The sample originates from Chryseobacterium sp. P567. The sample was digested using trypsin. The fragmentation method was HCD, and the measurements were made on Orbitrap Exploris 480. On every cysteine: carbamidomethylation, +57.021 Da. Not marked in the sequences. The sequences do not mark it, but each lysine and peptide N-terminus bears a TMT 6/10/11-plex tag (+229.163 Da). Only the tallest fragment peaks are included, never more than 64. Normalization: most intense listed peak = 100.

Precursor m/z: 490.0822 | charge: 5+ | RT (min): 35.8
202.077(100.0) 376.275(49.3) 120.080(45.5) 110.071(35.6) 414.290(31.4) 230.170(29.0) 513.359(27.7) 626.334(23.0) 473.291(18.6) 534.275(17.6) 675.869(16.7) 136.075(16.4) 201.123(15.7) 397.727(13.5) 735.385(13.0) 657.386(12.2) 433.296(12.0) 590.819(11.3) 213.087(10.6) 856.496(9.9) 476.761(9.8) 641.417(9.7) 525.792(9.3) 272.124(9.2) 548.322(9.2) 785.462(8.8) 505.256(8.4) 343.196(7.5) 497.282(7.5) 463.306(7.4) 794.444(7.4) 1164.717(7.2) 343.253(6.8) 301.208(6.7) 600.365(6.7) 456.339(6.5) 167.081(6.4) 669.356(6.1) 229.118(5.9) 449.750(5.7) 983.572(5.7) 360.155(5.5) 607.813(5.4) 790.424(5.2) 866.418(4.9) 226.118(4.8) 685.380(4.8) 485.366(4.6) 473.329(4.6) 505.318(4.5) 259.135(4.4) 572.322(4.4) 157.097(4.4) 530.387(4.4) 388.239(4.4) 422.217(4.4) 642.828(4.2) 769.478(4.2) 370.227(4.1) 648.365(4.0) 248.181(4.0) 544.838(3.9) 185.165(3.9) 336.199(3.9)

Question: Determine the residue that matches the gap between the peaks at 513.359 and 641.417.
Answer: A residue mass of 128.059, that of glutamine (Q), matches the observed gap of 128.058.

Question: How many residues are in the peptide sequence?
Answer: Length: 20 residues.

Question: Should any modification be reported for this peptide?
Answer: No, there is none to report.

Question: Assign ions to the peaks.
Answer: {"376.28": "y1 +K", "463.31": "y2 +S", "600.37": "y3 +H", "657.39": "y4 +G", "794.44": "y5 +H", "397.73": "y5^2", "476.76": "y7^2 +SA", "534.28": "y8^2 +D", "590.82": "y9^2 +I", "626.33": "y10^2 +A", "675.87": "y11^2 +V", "301.21": "b1 +A", "414.29": "b2 +L", "513.36": "b3 +V", "641.42": "b4 +Q", "769.48": "b6 +AG", "983.57": "b8 +VD", "485.37": "a3", "272.12": "internal GVD", "110.07": "immonium H", "230.17": "intact tag"}

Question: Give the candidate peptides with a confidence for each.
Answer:
* ALVQAGVDIVAIDSAHGHSK | 99%

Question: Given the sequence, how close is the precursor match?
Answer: The deviation from the calculated m/z of 490.0822 is 0.0 ppm.

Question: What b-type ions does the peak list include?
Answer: b1, b2, b3, b4, b6 and b8.